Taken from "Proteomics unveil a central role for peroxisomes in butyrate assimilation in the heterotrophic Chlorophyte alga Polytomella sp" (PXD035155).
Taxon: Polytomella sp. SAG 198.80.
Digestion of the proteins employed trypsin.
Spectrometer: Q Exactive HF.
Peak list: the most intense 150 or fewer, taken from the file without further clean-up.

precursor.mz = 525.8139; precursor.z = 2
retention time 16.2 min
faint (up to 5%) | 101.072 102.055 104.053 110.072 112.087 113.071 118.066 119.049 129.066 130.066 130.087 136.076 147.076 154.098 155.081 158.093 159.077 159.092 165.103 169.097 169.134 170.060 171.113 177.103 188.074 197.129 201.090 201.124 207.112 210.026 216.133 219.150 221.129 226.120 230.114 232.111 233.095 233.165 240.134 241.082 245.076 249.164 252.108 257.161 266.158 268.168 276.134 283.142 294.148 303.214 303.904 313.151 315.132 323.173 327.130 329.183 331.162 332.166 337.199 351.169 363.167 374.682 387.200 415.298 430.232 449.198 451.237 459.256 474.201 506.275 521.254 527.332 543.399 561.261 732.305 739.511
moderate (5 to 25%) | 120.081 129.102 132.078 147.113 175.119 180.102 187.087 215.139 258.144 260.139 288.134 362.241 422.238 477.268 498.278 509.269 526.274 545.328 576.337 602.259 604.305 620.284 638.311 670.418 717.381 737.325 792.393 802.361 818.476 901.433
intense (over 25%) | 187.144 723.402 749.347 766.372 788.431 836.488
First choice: TIIFVDSKK (0.99)
Modified residues: none
Chemical formula: C49H83N11O14
Theoretical neutral mass: 1049.6121 Da
Mass error: +1.1 ppm
Intensity explained: 41%
From protein: RNA helicase (PPAR00522_LOCUS5932, A0A7S0UVH6)
Position in protein: 352-360
Neutral mass: 1049.613 Da
Order not fixed by the main ion series: T1-I2, S7-K8
Labelled peaks: y7 = 836.488, y6 = 723.402, a2 = 187.144, y5 = 576.337, y1-H2O = 129.102, b2 = 215.139, y4 = 477.268, y3 = 362.241, y7-H2O = 818.476, imm. F = 120.081, y1 = 147.113, internal DSK-H2O = 313.151, internal DSK = 331.162, y1-NH3 = 130.087, internal VDSK = 430.232, b2-H2O = 197.129, y4-H2O = 459.256, internal DSK isotope = 332.166